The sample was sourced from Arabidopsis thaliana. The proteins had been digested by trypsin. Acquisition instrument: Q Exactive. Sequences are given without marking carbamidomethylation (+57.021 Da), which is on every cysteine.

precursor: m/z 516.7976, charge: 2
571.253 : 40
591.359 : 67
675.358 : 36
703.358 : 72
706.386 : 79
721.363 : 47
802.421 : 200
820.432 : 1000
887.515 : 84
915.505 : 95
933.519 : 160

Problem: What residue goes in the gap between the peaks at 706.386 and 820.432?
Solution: Measured gap 114.046 versus residue mass 114.043: a match to asparagine (N).

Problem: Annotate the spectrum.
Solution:
m/z 591.359: y5
m/z 706.386: y6 +D
m/z 820.432: y7 +N
m/z 933.519: y8 +I
m/z 802.421: b7
m/z 915.505: b8 +I
m/z 887.515: a8

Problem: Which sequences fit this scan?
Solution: VINDRFGIV
Chance of being right: 99%

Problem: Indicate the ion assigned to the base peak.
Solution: The identity of the m/z 820.432 peak is y7: the last 7 residues (NDRFGIV), charge 1+.

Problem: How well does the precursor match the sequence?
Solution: The m/z should be 516.7955 in theory, so the error is +4.1 ppm.